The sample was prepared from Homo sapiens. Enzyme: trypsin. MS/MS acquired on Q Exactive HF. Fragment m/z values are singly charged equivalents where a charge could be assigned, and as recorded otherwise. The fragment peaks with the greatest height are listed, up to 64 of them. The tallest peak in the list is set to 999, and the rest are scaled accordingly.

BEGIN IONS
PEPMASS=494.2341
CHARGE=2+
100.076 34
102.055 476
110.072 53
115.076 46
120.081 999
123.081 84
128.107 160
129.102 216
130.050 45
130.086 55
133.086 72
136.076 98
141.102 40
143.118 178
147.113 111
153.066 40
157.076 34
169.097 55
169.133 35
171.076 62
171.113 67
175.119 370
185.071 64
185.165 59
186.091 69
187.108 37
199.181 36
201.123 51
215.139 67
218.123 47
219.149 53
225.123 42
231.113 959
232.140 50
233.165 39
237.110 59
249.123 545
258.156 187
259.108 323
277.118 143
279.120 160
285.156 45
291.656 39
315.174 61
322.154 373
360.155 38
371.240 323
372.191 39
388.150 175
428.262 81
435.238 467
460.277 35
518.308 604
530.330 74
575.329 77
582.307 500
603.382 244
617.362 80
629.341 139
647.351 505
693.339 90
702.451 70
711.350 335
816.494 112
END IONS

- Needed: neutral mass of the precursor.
  Mass (neutral) 986.454 Da, computed as (m/z − 1.00728) × 2.

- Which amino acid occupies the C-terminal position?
  It is arginine (R).

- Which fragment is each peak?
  {"y1": 175.119, "y2": 322.154, "y3": 435.238, "y4": 582.307, "y4^2": 291.656, "y5": 711.350, "b2": 277.118, "y2-CH4SO": 258.156, "y3-CH4SO": 371.240, "y4-CH4SO": 518.308, "y5-CH4SO": 647.351, "y5-H2O": 693.339, "b2-H2O": 259.108, "b3-H2O": 388.150, "a1": 102.055, "a2": 249.123, "F immonium": 120.081}

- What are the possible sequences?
    EFEFLM(+15.99)R (99%)

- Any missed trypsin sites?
  No missed sites.